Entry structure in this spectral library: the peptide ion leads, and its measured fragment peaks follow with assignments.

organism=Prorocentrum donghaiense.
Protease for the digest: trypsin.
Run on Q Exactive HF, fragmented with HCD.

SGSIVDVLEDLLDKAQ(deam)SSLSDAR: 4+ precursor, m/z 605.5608
[102.055,21] (immonium E)
[108.475,2]
[117.066,7] (a2)
[129.102,27]
[134.204,2]
[145.061,11] (b2)
[155.118,3]
[157.060,2]
[158.092,2] (y1-NH3)
[172.993,2]
[173.128,18] (internal SI-CO)
[175.119,9] (y1)
[185.164,9] (internal IV-CO)
[187.108,11] (internal VD-CO)
[201.123,20] (internal SI)
[213.160,3] (internal IV)
[214.082,5] (b3-H2O)
[215.102,11] (internal VD)
[215.139,4] (internal LE-CO)
[226.118,11]
[226.868,2]
[227.066,3] (internal ED-H2O)
[229.121,3]
[232.092,17] (b3)
[241.565,2]
[243.134,8] (internal LE)
[244.129,13] (internal DK)
[245.076,8] (internal ED)
[246.156,100] (y2)
[281.184,2]
[299.170,10]
[304.364,4]
[304.404,4]
[314.170,7] (internal VDV)
[315.167,4] (internal DKA)
[317.182,9] (a4)
[327.165,16] (b4-H2O)
[328.185,4] (internal IVD)
[342.203,4] (internal VLE)
[345.176,13] (b4)
[357.213,5] (internal LDK)
[358.160,16] (internal LED)
[361.183,8] (y3)
[426.236,3] (b5-H2O)
[428.246,2] (internal LDKA)
[442.197,4]
[444.246,3] (b5)
[448.215,46] (y4)
[449.212,7]
[457.230,3] (internal DVLE)
[523.247,3]
[531.523,2]
[541.258,12] (b6-H2O)
[557.284,2]
[559.271,12] (b6)
[561.298,13] (y5)
[630.340,3] (a7)
[640.329,11] (b7-H2O)
[648.332,10] (y6)
[658.338,10] (b7)
[672.349,2]
[730.340,2]
[735.357,20] (y7)
[785.408,3]
[864.409,15] (y8)
[935.441,22] (y9)
[1027.545,2]
[1049.529,2]
[1063.535,8] (y10)
[1178.560,11] (y11)
[2154.515,2]
Confidence in the match: 98%